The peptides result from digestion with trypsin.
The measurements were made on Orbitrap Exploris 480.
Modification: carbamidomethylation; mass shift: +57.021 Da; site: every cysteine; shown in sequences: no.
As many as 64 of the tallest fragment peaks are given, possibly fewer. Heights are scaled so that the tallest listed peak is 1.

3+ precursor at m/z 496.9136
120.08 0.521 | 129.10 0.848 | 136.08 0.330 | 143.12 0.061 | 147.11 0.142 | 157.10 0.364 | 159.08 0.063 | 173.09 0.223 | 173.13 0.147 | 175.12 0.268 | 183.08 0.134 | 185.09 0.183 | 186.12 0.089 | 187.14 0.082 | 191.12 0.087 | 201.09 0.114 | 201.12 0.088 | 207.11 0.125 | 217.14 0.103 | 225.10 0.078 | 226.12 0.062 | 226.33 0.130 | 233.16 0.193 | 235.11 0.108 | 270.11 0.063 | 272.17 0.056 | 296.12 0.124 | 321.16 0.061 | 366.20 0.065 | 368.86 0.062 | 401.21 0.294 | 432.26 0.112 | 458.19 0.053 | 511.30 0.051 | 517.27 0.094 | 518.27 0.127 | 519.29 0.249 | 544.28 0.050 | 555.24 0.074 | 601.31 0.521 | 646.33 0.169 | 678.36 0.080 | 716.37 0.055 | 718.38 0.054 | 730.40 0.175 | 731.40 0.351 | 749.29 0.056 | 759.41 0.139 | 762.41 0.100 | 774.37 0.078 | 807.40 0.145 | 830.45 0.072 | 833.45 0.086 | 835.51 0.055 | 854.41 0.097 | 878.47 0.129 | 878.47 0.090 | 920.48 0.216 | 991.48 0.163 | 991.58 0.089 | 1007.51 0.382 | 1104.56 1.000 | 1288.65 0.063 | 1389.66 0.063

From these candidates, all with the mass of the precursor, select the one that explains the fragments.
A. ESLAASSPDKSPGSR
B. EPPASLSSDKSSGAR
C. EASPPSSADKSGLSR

It's C: EASPPSSADKSGLSR. Matched b and y ions stand at 2 for A, 3 for B and 11 for C.

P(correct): 99%
Fragment ions:
173.09: a2
175.12: y1
183.08: b2-18
201.09: b2
270.11: b3-18
401.21: y12(3+)
432.26: y4
458.19: int PSSAD
519.29: y5
555.24: int PPSSAD
601.31: y12(2+)
762.41: y7
833.45: y8
920.48: y9
1007.51: y10
1104.56: y11
1288.65: y13